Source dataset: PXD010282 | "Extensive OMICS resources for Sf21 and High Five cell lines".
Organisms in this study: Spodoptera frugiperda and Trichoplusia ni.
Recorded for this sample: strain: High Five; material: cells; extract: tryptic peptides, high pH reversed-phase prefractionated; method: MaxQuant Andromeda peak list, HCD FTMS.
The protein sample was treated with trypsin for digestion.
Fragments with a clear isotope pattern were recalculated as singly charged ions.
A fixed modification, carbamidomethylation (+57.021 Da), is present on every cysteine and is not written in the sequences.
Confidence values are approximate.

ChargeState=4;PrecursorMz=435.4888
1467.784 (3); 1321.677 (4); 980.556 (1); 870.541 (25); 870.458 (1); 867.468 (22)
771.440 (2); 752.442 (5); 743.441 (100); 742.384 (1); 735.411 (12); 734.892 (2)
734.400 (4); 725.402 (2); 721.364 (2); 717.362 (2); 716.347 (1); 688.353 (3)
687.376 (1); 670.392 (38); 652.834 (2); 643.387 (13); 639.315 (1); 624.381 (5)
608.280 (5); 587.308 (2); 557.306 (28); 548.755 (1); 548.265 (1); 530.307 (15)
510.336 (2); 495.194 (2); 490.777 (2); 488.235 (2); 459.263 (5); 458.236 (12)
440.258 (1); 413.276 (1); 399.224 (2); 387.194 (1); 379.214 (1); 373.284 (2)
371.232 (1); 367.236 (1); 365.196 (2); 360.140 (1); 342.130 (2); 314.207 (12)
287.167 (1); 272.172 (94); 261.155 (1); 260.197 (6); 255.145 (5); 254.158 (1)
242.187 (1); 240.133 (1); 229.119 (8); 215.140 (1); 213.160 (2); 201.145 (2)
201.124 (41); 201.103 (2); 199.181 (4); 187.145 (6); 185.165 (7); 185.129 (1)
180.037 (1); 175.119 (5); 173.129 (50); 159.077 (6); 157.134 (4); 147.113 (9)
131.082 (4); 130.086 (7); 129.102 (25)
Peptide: ASIKEETLDQNHILK (prob. 99%)
Modifications: none
Formula: C75H127N21O26
Explained intensity: 19%
Backbone bonds with an ion: 10 of 14
Source protein: Pre-mRNA-processing factor 39 isoform X1 (LOC113504863, A0A7E5WSK8)
Position in protein: 197-211
Protein's organism: Trichoplusia ni
Observed mass: 1737.926 Da
Identified fragments:
147.113 → y1 +K
260.197 → y2 +L
373.284 → y3 +I
187.145 → y3(2+)
510.336 → y4 +H
624.381 → y5 +N
752.442 → y6 +Q
867.468 → y7 +D
980.556 → y8 +L
490.777 → y8(2+)
1467.784 → y12
734.400 → y12(2+)
159.077 → b2 +AS
129.102 → y1-H2O
130.086 → y1-NH3
242.187 → y2-H2O
735.411 → y6-NH3
1321.677 → y11-H2O
131.082 → a2